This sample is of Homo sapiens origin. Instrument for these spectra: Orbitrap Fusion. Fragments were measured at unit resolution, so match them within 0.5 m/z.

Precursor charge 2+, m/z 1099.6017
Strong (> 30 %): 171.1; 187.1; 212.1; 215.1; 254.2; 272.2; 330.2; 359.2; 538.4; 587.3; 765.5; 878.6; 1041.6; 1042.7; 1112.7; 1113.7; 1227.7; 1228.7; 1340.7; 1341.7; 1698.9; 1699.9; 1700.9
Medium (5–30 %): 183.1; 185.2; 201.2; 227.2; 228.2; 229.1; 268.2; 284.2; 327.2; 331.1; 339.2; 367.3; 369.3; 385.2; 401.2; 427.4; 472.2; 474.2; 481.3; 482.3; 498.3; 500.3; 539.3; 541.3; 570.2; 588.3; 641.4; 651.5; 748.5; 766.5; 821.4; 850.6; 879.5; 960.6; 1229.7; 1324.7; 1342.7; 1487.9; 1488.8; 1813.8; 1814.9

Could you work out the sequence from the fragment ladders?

The precursor at m/z 1099.6017, charge 2+, has a neutral mass of 2197.189 Da.

y fragments, read from the C-terminus, starting with one water and one proton (19.018):
y? 268.2: +249.2 = an open gap
y? 481.3: +213.1 = possibly G + R, or N + V
y? 538.4: +57.1 = G
y? 651.5: +113.1 = L/I
y? 765.5: +114.0 = N
y? 878.6: +113.1 = L/I
y? 1041.6: +163.0 = Y
y? 1112.7: +71.1 = A
y? 1227.7: +115.0 = D
y? 1340.7: +113.0 = L/I
y? 1487.9: +147.2 = F
y? 1698.9: +211.0 = possibly N + P
Step from the last y ion to MH+: 499.3 = an open gap

The b ions, taken from the N-terminus, build up from a proton (1.007):
b2 171.1: +170.1 = possibly A + V, or G + L/I
b3 272.2: +101.1 = T
b4 385.2: +113.0 = L/I
b5 500.3: +115.1 = D

From these steps alone: (170.1 Da)TLD(211.0 Da)FLDAYLNLG(213.1 Da)(249.2 Da). L is written for L/I.

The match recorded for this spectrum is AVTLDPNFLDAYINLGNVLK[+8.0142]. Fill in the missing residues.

170.1 Da is AV, whose residues add up to 170.106.
211.0 Da is PN, whose residues add up to 211.096.
213.1 Da is NV, whose residues add up to 213.111.
249.2 Da is LK[+8.0142], whose residues add up to 249.193.
The whole peptide comes to 2197.187 Da, against 2197.189 measured.

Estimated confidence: 0.99
Annotation: 268.2 (y2) | 481.3 (y4) | 538.4 (y5) | 651.5 (y6) | 765.5 (y7) | 878.6 (y8) | 1041.6 (y9) | 1112.7 (y10) | 1227.7 (y11) | 1340.7 (y12) | 1487.9 (y13) | 1698.9 (y15) | 171.1 (b2) | 272.2 (b3) | 385.2 (b4) | 500.3 (b5) | 748.5 (y7-NH3) | 254.2 (b3-H2O) | 1699.9 (b16-H2O) | 472.2 (a5) | 367.3 (y3 or b4-H2O) | 1813.8 (y16 or b17-H2O) | 539.3 (y5 isotope) | 766.5 (y7 isotope) | 879.5 (y8 isotope) | 1042.7 (y9 isotope) | 1113.7 (y10 isotope) | 1228.7 (y11 isotope) | 1341.7 (y12 isotope) | 1488.8 (y13 isotope) | 1700.9 (b16-H2O isotope)